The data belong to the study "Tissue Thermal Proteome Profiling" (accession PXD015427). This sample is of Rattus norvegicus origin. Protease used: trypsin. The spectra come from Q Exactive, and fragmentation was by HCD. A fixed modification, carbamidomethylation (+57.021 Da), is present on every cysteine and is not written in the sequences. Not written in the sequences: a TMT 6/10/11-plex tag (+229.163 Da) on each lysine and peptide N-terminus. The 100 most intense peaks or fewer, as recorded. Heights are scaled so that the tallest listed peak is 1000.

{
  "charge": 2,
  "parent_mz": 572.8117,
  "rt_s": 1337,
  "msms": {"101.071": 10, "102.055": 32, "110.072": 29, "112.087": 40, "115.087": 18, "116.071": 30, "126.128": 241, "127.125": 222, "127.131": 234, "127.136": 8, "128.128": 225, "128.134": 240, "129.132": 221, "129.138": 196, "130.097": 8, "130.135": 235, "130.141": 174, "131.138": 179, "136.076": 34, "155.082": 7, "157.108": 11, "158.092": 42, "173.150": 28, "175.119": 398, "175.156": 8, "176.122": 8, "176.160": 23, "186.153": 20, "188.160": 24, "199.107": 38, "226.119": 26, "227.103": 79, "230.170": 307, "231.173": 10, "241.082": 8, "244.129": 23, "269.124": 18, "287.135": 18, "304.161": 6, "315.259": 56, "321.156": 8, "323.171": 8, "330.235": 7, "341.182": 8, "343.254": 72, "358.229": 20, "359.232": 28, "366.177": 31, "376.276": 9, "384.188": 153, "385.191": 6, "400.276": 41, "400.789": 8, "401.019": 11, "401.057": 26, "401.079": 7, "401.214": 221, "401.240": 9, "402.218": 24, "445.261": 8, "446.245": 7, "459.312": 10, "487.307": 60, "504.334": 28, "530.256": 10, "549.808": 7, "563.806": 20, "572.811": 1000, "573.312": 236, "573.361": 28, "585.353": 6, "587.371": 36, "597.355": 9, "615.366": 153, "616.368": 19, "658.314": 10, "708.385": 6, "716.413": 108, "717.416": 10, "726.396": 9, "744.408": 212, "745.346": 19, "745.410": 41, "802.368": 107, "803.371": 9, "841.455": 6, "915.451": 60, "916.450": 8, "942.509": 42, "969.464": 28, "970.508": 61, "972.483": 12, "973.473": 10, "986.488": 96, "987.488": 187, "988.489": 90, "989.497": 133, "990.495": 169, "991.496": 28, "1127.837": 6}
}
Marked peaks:
y1 +R	175.119
y2 +E	304.161
y3 +P	401.214
y4 +E	530.256
y5 +Q	658.314
y6 +S	745.346
y7 +G	802.368
b1 +L	343.254
b2 +G	400.276
b3 +S	487.307
b4 +Q	615.366
b5 +E	744.408
b6 +P	841.455
b7 +E	970.508
y1-H2O	157.108
y1-NH3	158.092
y2-NH3	287.135
y3-NH3	384.188
b4-H2O	597.355
b5-H2O	726.396
a1	315.259
a3	459.312
a4	587.371
a5	716.413
a7	942.509
p-H2O++	563.806
p++	572.811
internal-EP-CO	199.107
internal-EP	227.103
Imm-Q	101.071
Imm-E	102.055
Imm-R-NH3	112.087
cleaved tag	230.170
tag reporter	126.128
tag reporter	127.125
tag reporter	127.131
tag reporter	127.136
tag reporter	128.128
tag reporter	128.134
tag reporter	129.132
tag reporter	129.138
tag reporter	130.135
tag reporter	130.141
tag reporter	131.138
y1 M+1	176.122
cleaved tag M+1	231.173
y3-NH3 M+1	385.191
y3 M+1	402.218
p++ M+1	573.312
b4 M+1	616.368
a5 M+1	717.416
b5 M+1	745.410
y7 M+1	803.371
Top hit: LGSQEPER [0.99]
Modified residues: only the fixed ones
Elemental formula: C45[13C]4H82N13[15N]O17
Calculated mass: 1143.6087 Da
Error: +0.1 ppm
Cleavages seen: 7 of 7
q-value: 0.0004
Measured neutral mass: 1143.609 Da
Residues the ladder does not order: none